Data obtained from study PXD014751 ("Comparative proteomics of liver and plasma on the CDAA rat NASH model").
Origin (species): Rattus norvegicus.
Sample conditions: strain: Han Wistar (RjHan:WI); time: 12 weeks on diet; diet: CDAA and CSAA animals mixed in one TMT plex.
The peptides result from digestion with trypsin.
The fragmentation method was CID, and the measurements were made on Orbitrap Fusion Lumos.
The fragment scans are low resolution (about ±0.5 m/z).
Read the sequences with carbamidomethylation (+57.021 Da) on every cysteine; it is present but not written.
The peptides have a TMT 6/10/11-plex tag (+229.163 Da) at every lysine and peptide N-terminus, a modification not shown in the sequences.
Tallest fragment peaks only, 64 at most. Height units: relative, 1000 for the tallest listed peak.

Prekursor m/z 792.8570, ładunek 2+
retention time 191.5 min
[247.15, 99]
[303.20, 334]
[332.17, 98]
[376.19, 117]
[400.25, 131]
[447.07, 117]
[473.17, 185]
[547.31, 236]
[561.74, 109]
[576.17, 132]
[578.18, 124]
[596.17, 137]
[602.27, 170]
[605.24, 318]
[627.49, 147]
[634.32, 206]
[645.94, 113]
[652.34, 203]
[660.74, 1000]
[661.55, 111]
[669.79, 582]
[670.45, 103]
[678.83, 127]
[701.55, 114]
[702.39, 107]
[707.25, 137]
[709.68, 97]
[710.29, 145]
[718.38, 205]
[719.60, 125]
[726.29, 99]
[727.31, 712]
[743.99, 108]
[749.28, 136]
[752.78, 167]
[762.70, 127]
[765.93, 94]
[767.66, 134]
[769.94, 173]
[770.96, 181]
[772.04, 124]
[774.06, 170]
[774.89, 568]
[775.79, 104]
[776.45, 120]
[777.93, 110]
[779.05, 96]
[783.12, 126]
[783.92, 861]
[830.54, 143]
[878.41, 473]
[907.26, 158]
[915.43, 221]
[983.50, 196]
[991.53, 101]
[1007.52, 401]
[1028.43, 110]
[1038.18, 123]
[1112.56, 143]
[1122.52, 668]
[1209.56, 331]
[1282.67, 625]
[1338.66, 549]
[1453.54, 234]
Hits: {"GLFSDEEDSEDL": 0.99}
PTMs: only the fixed ones
Mass error: -3.0 ppm
Explained intensity: 32%
Cleavage: one end was not made by the enzyme
Peaks accounted for: {"247.15": "y(2)", "376.19": "y(3)", "400.25": "b(2)", "547.31": "b(3)", "578.18": "y(5)", "634.32": "b(4)", "707.25": "y(6)", "749.28": "b(5)", "783.92": "parent-H2O^2", "878.41": "b(6)", "1007.52": "b(7)", "1122.52": "b(8)", "1209.56": "b(9)", "1338.66": "b(10)", "1453.54": "b(11)"}